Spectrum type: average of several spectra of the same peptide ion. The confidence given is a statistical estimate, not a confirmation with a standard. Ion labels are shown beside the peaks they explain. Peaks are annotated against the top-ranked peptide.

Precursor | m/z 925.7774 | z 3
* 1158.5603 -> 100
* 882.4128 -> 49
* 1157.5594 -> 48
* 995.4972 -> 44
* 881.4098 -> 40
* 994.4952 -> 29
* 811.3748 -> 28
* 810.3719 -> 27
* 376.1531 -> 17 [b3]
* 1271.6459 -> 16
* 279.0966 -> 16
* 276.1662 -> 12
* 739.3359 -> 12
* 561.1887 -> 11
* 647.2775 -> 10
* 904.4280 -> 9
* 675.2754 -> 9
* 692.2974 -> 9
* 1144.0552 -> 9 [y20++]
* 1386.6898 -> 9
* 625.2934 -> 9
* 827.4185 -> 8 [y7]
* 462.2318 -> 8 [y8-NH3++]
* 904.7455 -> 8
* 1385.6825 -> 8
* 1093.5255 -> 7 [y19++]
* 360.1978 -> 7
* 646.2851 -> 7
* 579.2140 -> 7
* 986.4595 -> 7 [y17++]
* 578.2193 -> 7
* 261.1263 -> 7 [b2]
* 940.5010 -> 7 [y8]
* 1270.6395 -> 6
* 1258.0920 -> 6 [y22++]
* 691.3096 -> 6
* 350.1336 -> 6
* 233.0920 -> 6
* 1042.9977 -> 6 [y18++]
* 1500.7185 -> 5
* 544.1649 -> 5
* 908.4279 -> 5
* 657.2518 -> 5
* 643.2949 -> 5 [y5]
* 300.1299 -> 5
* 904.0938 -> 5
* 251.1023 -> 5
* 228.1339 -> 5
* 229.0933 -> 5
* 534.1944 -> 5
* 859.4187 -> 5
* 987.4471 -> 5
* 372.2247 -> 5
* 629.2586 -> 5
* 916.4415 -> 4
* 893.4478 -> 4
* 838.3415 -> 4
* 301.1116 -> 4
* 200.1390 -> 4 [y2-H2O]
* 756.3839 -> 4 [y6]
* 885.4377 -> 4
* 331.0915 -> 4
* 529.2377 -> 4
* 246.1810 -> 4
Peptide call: LM[Oxidation]DLTTLNDDDTDEKVIALC[Carbamidomethyl]HQAK, strong
Modified residues: oxidation on M2 and carbamidomethylation on C20
Calculated mass: 2774.3103 Da
Organism: Escherichia coli

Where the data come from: Taxon: Escherichia coli. Fragmentation: HCD.